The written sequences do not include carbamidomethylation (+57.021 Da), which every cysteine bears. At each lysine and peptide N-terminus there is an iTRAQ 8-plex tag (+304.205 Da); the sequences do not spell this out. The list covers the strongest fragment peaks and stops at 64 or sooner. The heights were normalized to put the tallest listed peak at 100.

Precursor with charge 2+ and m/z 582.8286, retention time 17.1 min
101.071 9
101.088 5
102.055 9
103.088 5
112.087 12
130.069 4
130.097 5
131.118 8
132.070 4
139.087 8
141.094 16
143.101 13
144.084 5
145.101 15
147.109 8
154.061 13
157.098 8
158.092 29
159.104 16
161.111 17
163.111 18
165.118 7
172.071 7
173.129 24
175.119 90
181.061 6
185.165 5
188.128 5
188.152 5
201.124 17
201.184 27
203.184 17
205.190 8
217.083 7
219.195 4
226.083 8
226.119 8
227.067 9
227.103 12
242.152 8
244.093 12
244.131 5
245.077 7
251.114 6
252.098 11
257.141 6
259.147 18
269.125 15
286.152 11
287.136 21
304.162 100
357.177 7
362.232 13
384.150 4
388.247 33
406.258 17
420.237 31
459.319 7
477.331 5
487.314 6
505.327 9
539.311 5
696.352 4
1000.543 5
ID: TVLQDER - 98%
Mods: only the fixed ones
Chemical formula: C42[13C]7H85N14[15N]O17
Theoretical neutral mass: 1163.6453 Da
Precursor error: -2.3 ppm
Share of listed intensity explained: 38%
Backbone bonds with an ion: 4 of 6
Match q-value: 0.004
Order not fixed by the main ion series: L3-D5
Fragment matches: 101.071 is imm(Q); 102.055 is imm(E); 112.087 is imm(R-17); 158.092 is y1-17; 175.119 is y1; 286.152 is y2-18; 287.136 is y2-17; 304.162 is y2; 357.177 is internal-LQD; 406.258 is b1; 477.331 is a2; 487.314 is b2-18; 505.327 is b2

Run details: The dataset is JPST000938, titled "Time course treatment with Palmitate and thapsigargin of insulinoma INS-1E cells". The sample under study is from Rattus rattus. Sample details: material: INS-1E insulinoma cells; strain: INS-1E. The proteins had been digested by trypsin. Spectra were acquired by HCD fragmentation; the instrument was LTQ Orbitrap Velos.